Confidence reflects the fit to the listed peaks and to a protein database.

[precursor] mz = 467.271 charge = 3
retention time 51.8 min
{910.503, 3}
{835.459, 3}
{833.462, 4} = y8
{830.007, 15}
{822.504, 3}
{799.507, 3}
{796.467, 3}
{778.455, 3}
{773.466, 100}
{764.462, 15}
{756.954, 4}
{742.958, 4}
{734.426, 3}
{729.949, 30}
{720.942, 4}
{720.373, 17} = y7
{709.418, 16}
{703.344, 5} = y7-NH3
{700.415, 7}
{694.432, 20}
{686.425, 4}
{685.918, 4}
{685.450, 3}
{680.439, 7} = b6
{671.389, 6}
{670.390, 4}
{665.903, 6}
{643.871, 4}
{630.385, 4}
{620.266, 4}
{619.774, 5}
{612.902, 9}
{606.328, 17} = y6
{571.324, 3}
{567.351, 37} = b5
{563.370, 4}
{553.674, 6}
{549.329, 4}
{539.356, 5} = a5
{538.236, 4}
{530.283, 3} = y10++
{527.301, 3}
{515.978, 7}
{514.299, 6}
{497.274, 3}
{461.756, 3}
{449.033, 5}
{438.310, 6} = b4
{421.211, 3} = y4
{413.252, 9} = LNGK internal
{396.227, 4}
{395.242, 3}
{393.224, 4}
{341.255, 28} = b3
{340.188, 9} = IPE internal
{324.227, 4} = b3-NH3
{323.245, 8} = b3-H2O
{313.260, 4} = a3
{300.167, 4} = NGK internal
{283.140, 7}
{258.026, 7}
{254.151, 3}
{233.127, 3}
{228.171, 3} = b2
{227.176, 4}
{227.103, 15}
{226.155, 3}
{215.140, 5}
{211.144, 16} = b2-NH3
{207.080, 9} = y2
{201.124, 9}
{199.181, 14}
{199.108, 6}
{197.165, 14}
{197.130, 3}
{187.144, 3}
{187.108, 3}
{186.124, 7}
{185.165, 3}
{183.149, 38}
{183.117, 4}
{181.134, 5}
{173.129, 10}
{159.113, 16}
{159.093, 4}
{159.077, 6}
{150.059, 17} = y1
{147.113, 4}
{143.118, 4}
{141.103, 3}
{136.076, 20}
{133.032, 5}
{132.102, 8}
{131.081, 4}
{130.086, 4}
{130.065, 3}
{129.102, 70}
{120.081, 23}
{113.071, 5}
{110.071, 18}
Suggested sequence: KVIPELNGKLTGM (50%); alternatively KVLPELNGKLTGM (50%)
I/L variants: identical fragment masses.

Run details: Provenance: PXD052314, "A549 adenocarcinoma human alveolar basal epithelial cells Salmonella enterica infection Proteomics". The study covers Escherichia coli and Homo sapiens. Conditions of this sample: strain: A549; material: cells. Keep in mind that nobody digested this sample with a protease before measuring it. Mass spectrometer Orbitrap Exploris 480, fragmentation HCD.